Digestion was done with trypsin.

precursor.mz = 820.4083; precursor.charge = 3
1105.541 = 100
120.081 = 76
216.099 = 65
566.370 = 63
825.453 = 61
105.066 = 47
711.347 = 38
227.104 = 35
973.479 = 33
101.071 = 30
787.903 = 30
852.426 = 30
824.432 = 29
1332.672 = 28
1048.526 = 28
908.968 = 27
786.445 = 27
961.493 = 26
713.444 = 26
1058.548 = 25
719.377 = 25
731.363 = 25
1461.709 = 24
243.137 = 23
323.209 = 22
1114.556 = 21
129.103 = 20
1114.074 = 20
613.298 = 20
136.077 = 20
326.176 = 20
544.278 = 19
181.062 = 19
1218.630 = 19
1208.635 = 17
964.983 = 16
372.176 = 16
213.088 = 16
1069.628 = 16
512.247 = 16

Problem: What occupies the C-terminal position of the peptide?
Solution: The residue is arginine (R).

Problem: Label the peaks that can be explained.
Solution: 1105.541 = y10; 216.099 = b2; 711.347 = y6; 101.071 = Q immonium; 787.903 = y14++; 852.426 = y15++; 824.432 = y7; 1332.672 = y12; 1048.526 = y9; 908.968 = y16++; 961.493 = y8; 1058.548 = y19++; 731.363 = y13++; 1461.709 = y13; 243.137 = IE internal; 136.077 = Y immonium; 1218.630 = y11; 964.983 = y17-NH3++; 372.176 = ELE internal

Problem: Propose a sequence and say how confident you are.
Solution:
1. SQQGIELEIENIGSHLNAYTSR	near certain, 99%

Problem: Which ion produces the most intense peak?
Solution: Peak m/z 1105.541 -> y10: the last 10 residues (GSHLNAYTSR), charge 1+.